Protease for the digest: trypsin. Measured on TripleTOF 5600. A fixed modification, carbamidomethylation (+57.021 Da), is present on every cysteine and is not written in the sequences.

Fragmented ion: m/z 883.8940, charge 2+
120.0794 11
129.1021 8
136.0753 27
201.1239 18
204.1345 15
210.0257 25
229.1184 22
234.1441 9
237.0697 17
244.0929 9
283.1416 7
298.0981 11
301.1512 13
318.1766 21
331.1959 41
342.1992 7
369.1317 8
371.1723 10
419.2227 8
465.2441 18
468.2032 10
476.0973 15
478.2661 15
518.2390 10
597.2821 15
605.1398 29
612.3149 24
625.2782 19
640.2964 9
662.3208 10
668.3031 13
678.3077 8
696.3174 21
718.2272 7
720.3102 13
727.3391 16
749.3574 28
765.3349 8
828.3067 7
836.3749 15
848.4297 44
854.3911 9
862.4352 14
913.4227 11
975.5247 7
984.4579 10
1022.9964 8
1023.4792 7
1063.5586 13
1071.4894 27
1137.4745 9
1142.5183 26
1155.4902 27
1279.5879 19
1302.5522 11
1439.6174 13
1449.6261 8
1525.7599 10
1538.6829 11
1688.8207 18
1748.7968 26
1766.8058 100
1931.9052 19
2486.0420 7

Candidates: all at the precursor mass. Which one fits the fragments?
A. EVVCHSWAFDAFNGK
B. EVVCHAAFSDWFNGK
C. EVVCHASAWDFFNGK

It's C: EVVCHASAWDFFNGK. Totals of matched b and y ions: 13 for A, 15 for B and 21 for C.

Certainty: 90%
Assigned peaks:
  1766.8058 parent+
  1071.4894 y9+
  1155.4902 b10+
  1142.5183 y10+
  612.3149 y5+
  229.1184 b2+
  696.3174 b6+
  318.1766 y3+
  1279.5879 y11+
  625.2782 b5+
  201.1239 a2+
  465.2441 y4+
  727.3391 y6+
  204.1345 y2+
  836.3749 b8-H2O+
  597.2821 a5+
  1439.6174 y12+
  301.1512 y3-NH3+
  720.3102 y12++
  298.0981 internal CH
  120.0794 immonium F
  913.4227 y7+
  1302.5522 b11+
  1538.6829 y13+
  984.4579 y8+
  468.2032 internal VCHA
  854.3911 b8+
  640.2964 y11++
  1137.4745 b10-H2O+
  678.3077 b6-H2O+
  765.3349 b7-H2O+
  1449.6261 b12+
  129.1021 y1-H2O+
  369.1317 internal CHA